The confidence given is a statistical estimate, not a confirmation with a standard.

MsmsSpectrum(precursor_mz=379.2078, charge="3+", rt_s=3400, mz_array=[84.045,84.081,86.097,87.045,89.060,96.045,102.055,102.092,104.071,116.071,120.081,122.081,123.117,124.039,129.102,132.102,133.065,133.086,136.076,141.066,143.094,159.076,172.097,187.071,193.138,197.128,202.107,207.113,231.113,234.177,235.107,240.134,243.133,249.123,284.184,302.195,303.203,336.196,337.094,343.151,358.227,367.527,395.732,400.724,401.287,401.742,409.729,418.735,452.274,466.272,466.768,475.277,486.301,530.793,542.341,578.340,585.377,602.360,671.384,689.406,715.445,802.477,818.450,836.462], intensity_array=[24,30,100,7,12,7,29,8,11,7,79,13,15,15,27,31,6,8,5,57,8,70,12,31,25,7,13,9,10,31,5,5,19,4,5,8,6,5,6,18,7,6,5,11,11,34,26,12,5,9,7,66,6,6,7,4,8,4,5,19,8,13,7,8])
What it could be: {"GEFSLRGKEL": "high"}
Elemental formula: C50H82N14O16
Calculated mass: 1134.6033 Da
Error: -1.5 ppm
Matched intensity: 54%
Bond coverage: 5 of 9
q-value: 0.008
Source protein: Deoxyhypusine synthase (DHPS, P49366)
Protein positions: 149-158
Organism: Homo sapiens
Observed mass: 1134.602 Da
Order taken from the database: G1-E2, R6-E9
Explained peaks:
m/z 84.05: imm E-H2O
m/z 84.08: imm K-NH3
m/z 86.10: imm L/I
m/z 102.06: imm E
m/z 120.08: imm F
m/z 132.10: y(1)
m/z 159.08: a(2)
m/z 187.07: b(2)
m/z 207.11: int FS-CO
m/z 235.11: int FS
m/z 243.13: y(2)-H2O
m/z 358.23: y(6)++
m/z 401.74: y(7)++
m/z 466.27: y(8)-H2O++
m/z 466.77: y(8)-NH3++
m/z 475.28: y(8)++
m/z 530.79: y(9)-H2O++
m/z 602.36: y(5)
m/z 715.45: y(6)
m/z 802.48: y(7)

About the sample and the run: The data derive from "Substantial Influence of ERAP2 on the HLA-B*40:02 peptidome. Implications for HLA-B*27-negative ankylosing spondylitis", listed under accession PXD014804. Derived from Homo sapiens. Experimental condition: strain: HMy2.C1R transfected with HLA-B*40:02; material: B lymphoblastoid cells; extract: HLA class I-bound peptides (W6/32 immunoaffinity, acid elution). Keep in mind that nobody digested this sample with a protease before measuring it. Instrument: Q Exactive (fragmentation by HCD).